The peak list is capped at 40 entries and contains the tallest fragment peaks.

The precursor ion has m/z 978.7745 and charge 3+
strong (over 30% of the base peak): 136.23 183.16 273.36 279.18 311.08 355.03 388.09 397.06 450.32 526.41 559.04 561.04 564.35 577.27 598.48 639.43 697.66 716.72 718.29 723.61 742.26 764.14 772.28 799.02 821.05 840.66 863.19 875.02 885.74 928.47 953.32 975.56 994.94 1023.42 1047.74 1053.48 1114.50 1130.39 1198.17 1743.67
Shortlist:
1. TVTC(+57.02)SLLDYEAGSEAATYFDYVIGAMS | low
Neutral mass: 2933.302 Da
Ions assigned:
136.23 → immonium Y
183.16 → b2-H2O
577.27 → y6
764.14 → b14²⁺
885.74 → b17²⁺
1053.48 → b9

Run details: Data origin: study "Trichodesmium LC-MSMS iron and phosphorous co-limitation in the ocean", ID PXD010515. Sample: Trichodesmium erythraeum IMS101. Sample details: strain: IMS101. Proteolysis was carried out with trypsin. Mass spectrometer used: Orbitrap Fusion. Low-resolution MS/MS; allow 0.5 m/z on fragment masses.